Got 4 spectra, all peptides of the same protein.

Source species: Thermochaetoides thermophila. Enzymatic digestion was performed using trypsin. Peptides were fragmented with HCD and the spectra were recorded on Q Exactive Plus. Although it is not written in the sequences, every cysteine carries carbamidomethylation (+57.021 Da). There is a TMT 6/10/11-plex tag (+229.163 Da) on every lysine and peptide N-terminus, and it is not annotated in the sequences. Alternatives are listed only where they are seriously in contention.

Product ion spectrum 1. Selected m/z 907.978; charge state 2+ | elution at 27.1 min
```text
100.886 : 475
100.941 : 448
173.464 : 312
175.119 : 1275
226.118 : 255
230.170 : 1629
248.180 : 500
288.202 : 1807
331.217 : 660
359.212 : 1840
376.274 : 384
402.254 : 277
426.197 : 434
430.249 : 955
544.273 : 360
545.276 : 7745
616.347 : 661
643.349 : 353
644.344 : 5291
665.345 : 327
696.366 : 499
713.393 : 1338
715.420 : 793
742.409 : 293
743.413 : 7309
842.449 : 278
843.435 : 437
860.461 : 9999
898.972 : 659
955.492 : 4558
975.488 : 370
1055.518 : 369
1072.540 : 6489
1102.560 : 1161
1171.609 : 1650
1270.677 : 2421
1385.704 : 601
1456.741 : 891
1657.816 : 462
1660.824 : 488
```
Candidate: EADVVPDFPGAAELR
How sure: 99%
Assignments: 175.119 y1+, 288.202 y2+, 713.393 y7+, 860.461 y8+, 975.488 y9+, 1072.540 y10+, 1171.609 y11+, 1270.677 y12+, 1385.704 y13+, 1456.741 y14+, 359.212 b1+, 430.249 b2+, 545.276 b3+, 644.344 b4+, 743.413 b5+, 955.492 b7+, 1102.560 b8+, 696.366 y7-NH3+, 842.449 y8-H2O+, 843.435 y8-NH3+, 1055.518 y10-NH3+, 331.217 a1+, 402.254 a2+, 616.347 a4+, 715.420 a5+, 898.972 prec-H2O++, 226.118 int(PGA), 426.197 int(PGAAE), 230.170 intact tag

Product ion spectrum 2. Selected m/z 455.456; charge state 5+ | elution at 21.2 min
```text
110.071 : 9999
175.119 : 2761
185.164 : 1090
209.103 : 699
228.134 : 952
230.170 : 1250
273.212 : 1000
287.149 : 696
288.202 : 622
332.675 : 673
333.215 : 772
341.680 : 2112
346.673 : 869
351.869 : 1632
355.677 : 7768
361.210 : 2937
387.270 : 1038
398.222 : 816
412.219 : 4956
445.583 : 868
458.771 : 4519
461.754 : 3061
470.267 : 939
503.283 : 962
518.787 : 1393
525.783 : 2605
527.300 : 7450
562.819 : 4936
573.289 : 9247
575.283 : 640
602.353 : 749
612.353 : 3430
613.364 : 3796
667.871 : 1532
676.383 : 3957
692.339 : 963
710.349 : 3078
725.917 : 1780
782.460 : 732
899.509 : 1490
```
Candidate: MPDHLVQVAHFRPEVLR
How sure: 99%
Assignments: 175.119 y1+, 288.202 y2+, 387.270 y3+, 613.364 y5+, 458.771 y7++, 527.300 y8++, 351.869 y8+++, 562.819 y9++, 612.353 y10++, 676.383 y11++, 725.917 y12++, 782.460 y13++, 361.210 b1+, 573.289 b3+, 710.349 b4+, 355.677 b4++, 412.219 b5++, 461.754 b6++, 525.783 b7++, 899.509 y7-NH3+, 518.787 y8-NH3++, 667.871 y11-NH3++, 692.339 b4-H2O+, 346.673 b4-H2O++, 333.215 a1+, 209.103 int(AH), 228.134 int(VQ), 110.071 imm. H, 230.170 intact tag

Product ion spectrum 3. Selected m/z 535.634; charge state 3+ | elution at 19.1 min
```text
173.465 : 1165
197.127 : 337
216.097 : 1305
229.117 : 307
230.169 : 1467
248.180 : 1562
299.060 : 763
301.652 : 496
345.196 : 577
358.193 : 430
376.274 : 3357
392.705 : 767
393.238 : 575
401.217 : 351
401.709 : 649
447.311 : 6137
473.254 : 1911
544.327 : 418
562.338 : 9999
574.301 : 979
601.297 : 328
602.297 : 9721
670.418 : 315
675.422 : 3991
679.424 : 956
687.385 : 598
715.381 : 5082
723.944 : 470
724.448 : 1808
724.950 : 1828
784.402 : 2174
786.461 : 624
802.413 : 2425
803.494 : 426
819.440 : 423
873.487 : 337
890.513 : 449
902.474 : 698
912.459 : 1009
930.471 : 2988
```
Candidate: DQELSQLDAK
How sure: 99%
Assignments: 376.274 y1+, 447.311 y2+, 562.338 y3+, 675.422 y4+, 890.513 y6+, 345.196 b1+, 473.254 b2+, 602.297 b3+, 715.381 b4+, 802.413 b5+, 930.471 b6+, 544.327 y3-H2O+, 786.461 y5-NH3+, 393.238 y5-H2O++, 873.487 y6-NH3+, 784.402 b5-H2O+, 912.459 b6-H2O+, 574.301 a3+, 687.385 a4+, 902.474 a6+, 216.097 int(SQ), 229.117 int(LD), 230.169 intact tag

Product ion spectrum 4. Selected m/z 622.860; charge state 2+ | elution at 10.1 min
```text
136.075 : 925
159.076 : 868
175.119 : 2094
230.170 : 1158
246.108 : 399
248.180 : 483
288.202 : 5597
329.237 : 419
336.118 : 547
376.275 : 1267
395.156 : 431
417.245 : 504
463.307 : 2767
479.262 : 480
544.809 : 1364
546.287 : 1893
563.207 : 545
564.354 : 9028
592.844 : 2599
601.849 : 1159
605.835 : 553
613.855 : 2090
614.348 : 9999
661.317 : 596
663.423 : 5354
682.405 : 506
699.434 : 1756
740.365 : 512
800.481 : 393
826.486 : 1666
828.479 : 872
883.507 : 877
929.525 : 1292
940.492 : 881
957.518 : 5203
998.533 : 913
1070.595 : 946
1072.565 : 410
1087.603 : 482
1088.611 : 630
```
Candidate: VVRDEEIR
How sure: 99%
Assignments: 175.119 y1+, 288.202 y2+, 417.245 y3+, 546.287 y4+, 661.317 y5+, 329.237 b1+, 699.434 b4+, 828.479 b5+, 957.518 b6+, 479.262 b6++, 1070.595 b7+, 682.405 b4-NH3+, 940.492 b6-NH3+, 800.481 a5+, 929.525 a6+, 613.855 prec-H2O++, 614.348 prec-NH3++, 230.170 intact tag

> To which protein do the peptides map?
Uncharacterized protein (CTHT_0024800, G0S5M5, Chaetomium thermophilum).

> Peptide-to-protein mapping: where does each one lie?
EADVVPDFPGAAELR (220-234), MPDHLVQVAHFRPEVLR (359-375), VVRDEEIR (379-386), DQELSQLDAK (413-422).

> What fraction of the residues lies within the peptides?
Coverage by residue: 50 of 447 (11%).